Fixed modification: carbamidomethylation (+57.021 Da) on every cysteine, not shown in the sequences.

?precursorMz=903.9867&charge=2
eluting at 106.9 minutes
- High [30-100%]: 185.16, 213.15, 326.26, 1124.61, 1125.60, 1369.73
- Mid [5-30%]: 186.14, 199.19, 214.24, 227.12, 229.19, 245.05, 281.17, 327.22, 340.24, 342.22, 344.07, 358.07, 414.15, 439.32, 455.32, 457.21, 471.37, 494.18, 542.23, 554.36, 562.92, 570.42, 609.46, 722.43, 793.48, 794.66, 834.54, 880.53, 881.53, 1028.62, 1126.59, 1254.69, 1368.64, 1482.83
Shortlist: {"VLLLDEPFSALDAFTR": "99%"}
Mods: none | Molecular formula: C84H131N19O25 | Theoretical neutral mass: 1805.9564 Da | Matched intensity: 50% | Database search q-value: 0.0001 | Measured neutral mass: 1805.959 Da | Order taken from the database: V1-L2, P7-F8, A13-R16
What each peak is:
a(2)+	185.16
b(2)+	213.15
b(3)+	326.26
b(4)+	439.32
y(4)+	494.18
b(5)+	554.36
y(10)++	562.92
y(5)+	609.46
y(6)+	722.43
y(7)+	793.48
y(8)+	880.53
y(10)+	1124.61
y(12)+	1368.64

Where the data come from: The sample was obtained from Methylorubrum extorquens PA1. Proteins were proteolysed with trypsin. The instrument was Orbitrap Fusion, and the fragmentation method was HCD. Fragment tolerance: 0.5 m/z.